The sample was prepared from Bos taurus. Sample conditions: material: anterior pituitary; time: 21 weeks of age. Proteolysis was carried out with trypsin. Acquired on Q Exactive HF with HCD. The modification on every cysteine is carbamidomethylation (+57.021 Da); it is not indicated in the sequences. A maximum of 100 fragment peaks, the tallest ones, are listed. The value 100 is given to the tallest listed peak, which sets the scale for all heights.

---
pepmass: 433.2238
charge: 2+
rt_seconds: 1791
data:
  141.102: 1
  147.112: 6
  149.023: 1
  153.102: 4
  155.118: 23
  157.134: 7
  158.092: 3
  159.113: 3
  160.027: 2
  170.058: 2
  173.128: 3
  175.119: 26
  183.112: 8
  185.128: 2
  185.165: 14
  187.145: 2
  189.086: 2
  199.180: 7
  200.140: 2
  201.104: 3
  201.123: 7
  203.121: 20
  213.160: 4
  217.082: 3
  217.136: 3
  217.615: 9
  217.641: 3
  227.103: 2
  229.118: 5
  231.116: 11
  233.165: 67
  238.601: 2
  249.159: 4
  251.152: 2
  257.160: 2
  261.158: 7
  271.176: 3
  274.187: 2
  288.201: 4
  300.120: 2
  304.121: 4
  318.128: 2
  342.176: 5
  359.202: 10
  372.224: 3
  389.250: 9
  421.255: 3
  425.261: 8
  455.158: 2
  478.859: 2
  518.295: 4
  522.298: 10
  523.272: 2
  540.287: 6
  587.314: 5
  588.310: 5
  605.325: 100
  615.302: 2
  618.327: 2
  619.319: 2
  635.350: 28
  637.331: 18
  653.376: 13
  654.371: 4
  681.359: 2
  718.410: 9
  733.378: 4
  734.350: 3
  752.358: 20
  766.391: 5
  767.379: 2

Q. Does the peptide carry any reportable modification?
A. None.

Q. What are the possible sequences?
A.
* LDDTFVR - confident

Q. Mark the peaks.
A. {"158.092": "y1-NH3", "175.119": "y1", "201.123": "a2", "229.118": "b2", "257.160": "y2-NH3", "274.187": "y2", "421.255": "y3", "522.298": "y4", "619.319": "y5-H2O", "637.331": "y5", "734.350": "y6-H2O", "752.358": "y6"}

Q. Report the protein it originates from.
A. DnaJ homolog subfamily C member 7 (DNAJC7, F1N7H0), residues 91 to 97.

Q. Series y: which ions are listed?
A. y1, y2, y3, y4, y5 and y6.

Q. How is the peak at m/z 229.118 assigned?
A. m/z 229.118 is due to b2, that is, the first 2 residues (LD), charge 1+.